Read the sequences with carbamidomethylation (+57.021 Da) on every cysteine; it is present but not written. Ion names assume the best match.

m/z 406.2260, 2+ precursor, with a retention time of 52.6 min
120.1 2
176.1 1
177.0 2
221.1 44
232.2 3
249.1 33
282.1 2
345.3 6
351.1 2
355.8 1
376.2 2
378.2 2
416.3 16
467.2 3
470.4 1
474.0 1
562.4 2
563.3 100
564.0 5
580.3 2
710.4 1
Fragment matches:
| m/z | ion |
|---|---|
| 232.2 | y2 +GR |
| 345.3 | y3 +L |
| 416.3 | y4 +A |
| 563.3 | y5 +F |
| 249.1 | b2 +TF |
| 467.2 | b4 +FA |
| 580.3 | b5 +L |
| 378.2 | b3-H2O |
| 562.4 | b5-H2O |
| 221.1 | a2 |
| 120.1 | Imm-F |
Best hit: TFFALGR (almost certain, 99%)
Modifications: none; Calculated mass: 810.4388 Da; Precursor mass error: -1.7 ppm; Backbone bonds with an ion: 4 of 6; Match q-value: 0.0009; Neutral mass: 810.437 Da; Order not shown by the fragments: T1-F2, G6-R7

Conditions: The study covers Mus musculus and Rattus norvegicus. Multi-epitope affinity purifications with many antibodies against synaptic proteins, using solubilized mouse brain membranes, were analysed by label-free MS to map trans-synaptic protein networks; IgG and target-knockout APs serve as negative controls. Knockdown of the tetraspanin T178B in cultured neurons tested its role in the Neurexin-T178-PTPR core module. The sample: material: brain membrane fraction; treatment: affinity purification with anti-NRX1A; method: Orbitrap Elite, CID top10. Protein cleavage by trypsin. Ion dissociation was performed by CID. MS2 resolution: low (0.5 m/z tolerance).